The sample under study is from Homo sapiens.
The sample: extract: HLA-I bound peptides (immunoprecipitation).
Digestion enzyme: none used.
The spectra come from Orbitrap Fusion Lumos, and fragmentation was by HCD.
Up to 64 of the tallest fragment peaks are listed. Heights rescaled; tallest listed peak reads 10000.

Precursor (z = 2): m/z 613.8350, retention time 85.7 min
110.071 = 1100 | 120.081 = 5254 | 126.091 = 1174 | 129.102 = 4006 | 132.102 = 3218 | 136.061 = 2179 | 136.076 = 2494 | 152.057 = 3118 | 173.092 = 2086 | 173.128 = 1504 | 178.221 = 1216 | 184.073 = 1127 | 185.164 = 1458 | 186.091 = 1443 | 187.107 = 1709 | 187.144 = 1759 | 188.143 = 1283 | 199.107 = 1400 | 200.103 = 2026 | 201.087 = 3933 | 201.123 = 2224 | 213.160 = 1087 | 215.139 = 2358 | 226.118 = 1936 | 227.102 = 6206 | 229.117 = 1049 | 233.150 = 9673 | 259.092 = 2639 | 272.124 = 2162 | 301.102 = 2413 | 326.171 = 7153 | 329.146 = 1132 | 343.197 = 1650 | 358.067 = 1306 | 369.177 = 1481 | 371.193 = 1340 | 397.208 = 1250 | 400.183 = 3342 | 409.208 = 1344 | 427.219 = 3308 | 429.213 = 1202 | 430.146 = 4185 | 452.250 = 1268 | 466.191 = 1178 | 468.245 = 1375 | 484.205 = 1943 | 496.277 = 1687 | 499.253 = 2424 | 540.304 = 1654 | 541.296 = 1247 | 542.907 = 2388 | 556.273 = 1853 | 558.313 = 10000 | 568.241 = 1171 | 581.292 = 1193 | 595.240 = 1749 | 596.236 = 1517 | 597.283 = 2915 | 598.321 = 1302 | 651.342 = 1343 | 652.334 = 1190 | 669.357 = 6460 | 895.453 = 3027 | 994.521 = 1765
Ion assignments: 132.102 [y1 +L] | 233.150 [y2 +T] | 558.313 [y5 +PEV] | 201.087 [b2 +AE] | 272.124 [b3 +A] | 400.183 [b4 +Q] | 499.253 [b5 +V] | 556.273 [b6 +G] | 669.357 [b7 +L] | 895.453 [b9 +PE] | 994.521 [b10 +V] | 215.139 [y2-H2O] | 540.304 [y5-H2O] | 651.342 [b7-H2O] | 652.334 [b7-NH3] | 173.092 [a2] | 326.171 [internal PEV] | 329.146 [internal EAQ] | 397.208 [internal GLPE] | 427.219 [internal PEVT]
Candidate peptides:
* AEAQVGLPEVTL 0.99
Mods: none; Molecular formula: C54H91N13O19; Calculated mass: 1225.6554 Da; Matched intensity: 45%; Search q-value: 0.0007; Source protein: Peroxisomal bifunctional enzyme (EHHADH, Q08426); Position in protein: 116-127; Observed mass: 1225.655 Da